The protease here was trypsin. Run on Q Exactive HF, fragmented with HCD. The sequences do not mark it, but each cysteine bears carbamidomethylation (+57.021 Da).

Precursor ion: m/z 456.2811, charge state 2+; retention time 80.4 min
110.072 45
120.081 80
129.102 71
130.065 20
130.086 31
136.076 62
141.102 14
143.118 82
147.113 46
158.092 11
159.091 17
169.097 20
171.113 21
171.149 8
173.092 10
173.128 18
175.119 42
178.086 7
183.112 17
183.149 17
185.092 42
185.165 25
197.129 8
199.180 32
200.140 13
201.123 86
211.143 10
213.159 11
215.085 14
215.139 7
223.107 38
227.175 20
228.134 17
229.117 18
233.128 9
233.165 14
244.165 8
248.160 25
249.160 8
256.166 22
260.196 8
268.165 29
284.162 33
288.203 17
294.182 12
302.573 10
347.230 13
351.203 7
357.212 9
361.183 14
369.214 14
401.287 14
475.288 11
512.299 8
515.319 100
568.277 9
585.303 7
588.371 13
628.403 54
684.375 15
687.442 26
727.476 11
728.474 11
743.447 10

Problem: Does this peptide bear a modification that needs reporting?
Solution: Yes. Modification entry: acetylation on the N-terminus.

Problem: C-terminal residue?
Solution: Lysine [K].

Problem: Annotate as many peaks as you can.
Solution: {"147.113": "y1", "248.160": "y2", "347.230": "y3", "515.319": "y5", "628.403": "y6", "727.476": "y7", "185.092": "b2", "284.162": "b3", "129.102": "y1-H2O", "130.086": "y1-NH3", "201.123": "y4-NH3^2", "249.160": "y5-H2O^2", "256.166": "a3", "268.165": "internal-PAV", "369.214": "internal-PAVT"}

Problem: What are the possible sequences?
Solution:
#1 (+42.01)-AAVIPAVTK [confident, 99%]

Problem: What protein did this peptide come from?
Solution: Beta-lactamase-like protein 2 homolog (GEV33_014088, A0A8J6L6V0), residues 2 to 10.

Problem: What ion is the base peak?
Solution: The peak at m/z 515.319 belongs to y5, i.e. the last 5 residues (PAVTK), charge 1+.

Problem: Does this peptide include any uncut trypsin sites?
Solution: No site was missed.

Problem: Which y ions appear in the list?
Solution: y1, y2, y3, y5, y6 and y7.